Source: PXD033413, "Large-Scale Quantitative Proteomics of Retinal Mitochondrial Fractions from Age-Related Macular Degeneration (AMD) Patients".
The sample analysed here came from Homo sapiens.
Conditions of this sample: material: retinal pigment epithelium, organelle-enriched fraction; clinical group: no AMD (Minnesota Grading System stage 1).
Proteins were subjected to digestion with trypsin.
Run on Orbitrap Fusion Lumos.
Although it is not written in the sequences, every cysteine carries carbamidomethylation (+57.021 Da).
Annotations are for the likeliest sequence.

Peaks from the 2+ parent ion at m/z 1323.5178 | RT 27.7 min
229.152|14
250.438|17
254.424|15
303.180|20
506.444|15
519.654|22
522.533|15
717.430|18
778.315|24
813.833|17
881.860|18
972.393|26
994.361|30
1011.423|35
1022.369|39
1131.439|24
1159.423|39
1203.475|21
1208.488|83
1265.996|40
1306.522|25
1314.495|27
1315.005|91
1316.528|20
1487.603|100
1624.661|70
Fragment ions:
1487.603 y14
1315.005 precursor-NH3²⁺
1208.488 y21²⁺
1624.661 y15
1265.996 y22²⁺
1022.369 b8
1159.423 b9
1011.423 y18²⁺
1314.495 precursor-H2O²⁺
972.393 y9
778.315 y7
1203.475 y11
303.180 y3
1316.528 y12
Rank 1: DDFSCPYHHGNLCAGHGECEAGR, probable, 90%
Formula: C107H152N36O38S3; Calculated monoisotopic mass: 2645.0230 Da; Precursor error: -0.8 ppm; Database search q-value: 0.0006; Source protein: Integrin beta-8 (ITGB8, P26012); Residues: 549-571; Taxon: Homo sapiens; Neutral mass: 2645.021 Da; Residues the ladder does not order: F3-C5, P6-H8, G10-N11, C13-A14, G15-H16, G17-E20, A21-R23